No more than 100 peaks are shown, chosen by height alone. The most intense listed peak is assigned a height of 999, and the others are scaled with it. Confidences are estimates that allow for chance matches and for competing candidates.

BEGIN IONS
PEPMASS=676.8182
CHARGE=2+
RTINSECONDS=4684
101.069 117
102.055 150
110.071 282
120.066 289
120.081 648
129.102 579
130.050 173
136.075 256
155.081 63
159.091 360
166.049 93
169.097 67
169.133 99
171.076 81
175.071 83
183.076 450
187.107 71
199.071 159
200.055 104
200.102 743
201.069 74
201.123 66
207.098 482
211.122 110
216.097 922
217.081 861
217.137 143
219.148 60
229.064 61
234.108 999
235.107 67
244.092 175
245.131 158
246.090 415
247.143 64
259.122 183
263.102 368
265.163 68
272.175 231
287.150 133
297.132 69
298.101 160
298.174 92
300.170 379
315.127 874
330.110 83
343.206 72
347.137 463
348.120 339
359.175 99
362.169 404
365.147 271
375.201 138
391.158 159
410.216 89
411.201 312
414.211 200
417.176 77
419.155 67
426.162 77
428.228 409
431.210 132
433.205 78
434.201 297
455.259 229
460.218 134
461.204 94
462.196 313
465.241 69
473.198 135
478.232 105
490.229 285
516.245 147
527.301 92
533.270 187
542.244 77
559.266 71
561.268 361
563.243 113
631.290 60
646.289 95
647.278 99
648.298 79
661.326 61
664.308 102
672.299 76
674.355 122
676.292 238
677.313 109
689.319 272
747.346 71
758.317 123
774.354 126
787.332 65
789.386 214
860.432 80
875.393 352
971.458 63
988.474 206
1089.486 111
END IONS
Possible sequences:
1) AQDFVQWLMNT 0.99
Molecular formula: C61H89N15O18S; Share of listed intensity explained: 69%; Bond coverage: 9 of 10; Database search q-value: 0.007; From protein: Pro-glucagon (Gcg, P55095); Residues: 71-81; Protein's organism: Mus musculus; Observed mass: 1351.622 Da; Stretches of unproven order: A1-Q2
Annotated peaks:
120.066	y1
234.108	y2
365.147	y3
478.232	y4
664.308	y5
200.102	b2
315.127	b3
462.196	b4
561.268	b5
689.319	b6
875.393	b7
988.474	b8
102.055	y1-H2O
216.097	y2-H2O
217.081	y2-NH3
347.137	y3-H2O
348.120	y3-NH3
460.218	y4-H2O
461.204	y4-NH3
646.289	y5-H2O
647.278	y5-NH3
774.354	y6-H2O
183.076	b2-NH3
298.101	b3-NH3
672.299	b6-NH3
971.458	b8-NH3
434.201	a4
533.270	a5
661.326	a6
217.137	int. LM-CO
219.148	int. FV-CO
235.107	int. DF-CO
244.092	int. QD
245.131	int. LM
246.090	int. MN
247.143	int. FV
263.102	int. DF
272.175	int. WL-CO
300.170	int. WL
359.175	int. LMN
362.169	int. DFV
375.201	int. FVQ
391.158	int. QDF
414.211	int. VQW
428.228	int. QWL
431.210	int. WLM
490.229	int. QDFV
559.266	int. QWLM
101.069	imm. Q
120.081	imm. F
159.091	imm. W

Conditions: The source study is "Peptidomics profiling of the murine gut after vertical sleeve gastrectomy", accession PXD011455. Species: Mus musculus. The study asks whether raised plasma GLP-1 and PYY after bariatric surgery come from changes in gut hormone production. Peptides were profiled in stomach, intestinal regions and pancreas of mice after vertical sleeve gastrectomy or sham surgery. Conditions of this sample: extract: 80% acetonitrile supernatant, HLB solid phase extraction, reduced and alkylated peptides. The peptides were analyzed without enzymatic digestion. Instrument for these spectra: Q Exactive.